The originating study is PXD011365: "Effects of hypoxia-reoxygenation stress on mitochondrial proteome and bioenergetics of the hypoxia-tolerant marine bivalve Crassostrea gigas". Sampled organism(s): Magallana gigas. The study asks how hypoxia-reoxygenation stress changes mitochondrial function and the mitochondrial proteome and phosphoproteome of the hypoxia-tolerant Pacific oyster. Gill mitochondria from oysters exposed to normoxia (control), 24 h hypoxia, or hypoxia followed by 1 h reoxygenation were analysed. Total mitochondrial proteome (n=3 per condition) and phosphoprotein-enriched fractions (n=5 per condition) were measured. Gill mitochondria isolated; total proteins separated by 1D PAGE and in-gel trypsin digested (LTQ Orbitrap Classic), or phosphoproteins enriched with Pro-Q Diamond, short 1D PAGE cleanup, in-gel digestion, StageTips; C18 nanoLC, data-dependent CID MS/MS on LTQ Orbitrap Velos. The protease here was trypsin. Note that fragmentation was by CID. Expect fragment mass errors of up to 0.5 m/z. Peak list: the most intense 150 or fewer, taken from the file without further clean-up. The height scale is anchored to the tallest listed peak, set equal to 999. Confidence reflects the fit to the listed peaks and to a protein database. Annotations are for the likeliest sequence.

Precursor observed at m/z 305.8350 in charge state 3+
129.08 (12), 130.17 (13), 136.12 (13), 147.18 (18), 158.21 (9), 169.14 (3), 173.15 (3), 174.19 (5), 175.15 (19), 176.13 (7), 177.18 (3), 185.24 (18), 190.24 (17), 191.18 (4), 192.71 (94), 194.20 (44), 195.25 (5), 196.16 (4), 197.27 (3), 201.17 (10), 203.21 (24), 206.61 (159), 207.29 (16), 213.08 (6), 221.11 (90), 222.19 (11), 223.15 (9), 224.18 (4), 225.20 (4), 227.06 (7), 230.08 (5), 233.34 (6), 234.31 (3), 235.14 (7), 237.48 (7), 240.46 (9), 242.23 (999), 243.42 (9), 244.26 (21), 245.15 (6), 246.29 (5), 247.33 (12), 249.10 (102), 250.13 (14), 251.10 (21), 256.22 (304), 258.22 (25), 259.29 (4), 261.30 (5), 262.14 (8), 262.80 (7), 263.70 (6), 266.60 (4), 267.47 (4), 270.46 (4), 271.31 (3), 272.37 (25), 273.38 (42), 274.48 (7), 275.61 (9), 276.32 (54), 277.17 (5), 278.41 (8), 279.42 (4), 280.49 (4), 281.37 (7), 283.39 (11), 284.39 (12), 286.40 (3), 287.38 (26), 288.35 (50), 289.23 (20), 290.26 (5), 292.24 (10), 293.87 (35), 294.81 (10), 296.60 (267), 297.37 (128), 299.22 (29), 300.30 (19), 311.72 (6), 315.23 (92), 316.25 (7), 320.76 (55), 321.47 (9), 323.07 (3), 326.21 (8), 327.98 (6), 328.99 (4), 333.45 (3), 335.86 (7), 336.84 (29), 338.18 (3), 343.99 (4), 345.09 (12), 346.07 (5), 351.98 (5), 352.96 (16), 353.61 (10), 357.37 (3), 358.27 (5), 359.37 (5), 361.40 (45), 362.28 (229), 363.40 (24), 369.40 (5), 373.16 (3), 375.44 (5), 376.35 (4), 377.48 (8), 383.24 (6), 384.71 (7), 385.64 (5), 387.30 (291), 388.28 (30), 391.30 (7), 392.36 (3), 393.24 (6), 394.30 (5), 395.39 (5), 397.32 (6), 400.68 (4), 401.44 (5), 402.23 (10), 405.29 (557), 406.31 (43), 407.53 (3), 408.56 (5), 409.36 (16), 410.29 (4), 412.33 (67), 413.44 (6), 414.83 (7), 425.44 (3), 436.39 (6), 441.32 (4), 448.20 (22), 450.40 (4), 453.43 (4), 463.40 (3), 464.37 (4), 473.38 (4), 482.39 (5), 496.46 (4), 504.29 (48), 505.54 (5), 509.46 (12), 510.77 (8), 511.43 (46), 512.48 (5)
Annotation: 276.32 = y(2) +EK, 405.29 = y(3) +E, 504.29 = y(4) +V, 336.84 = y(6)²⁺ +AP, 244.26 = b(2) +SR, 315.23 = b(3) +A, 412.33 = b(4) +P, 206.61 = b(4)²⁺, 511.43 = b(5) +V, 256.22 = b(5)²⁺, 320.76 = b(6)²⁺ +E, 258.22 = y(2)-H2O, 387.30 = y(3)-H2O, 406.31 = y(3) iso1, 413.44 = b(4) iso1, 512.48 = b(5) iso1
Possible identities:
1. SRAPVEEK	confident
Calculated monoisotopic mass: 914.4821 Da
Mass error: +1.1 ppm
Bond coverage: 5 of 7
Protein: glutamate dehydrogenase [NAD(P)(+)] (CGI_10017227, K1QRQ2)
Location: 74-81
Stretches of unproven order: S1-R2, E7-K8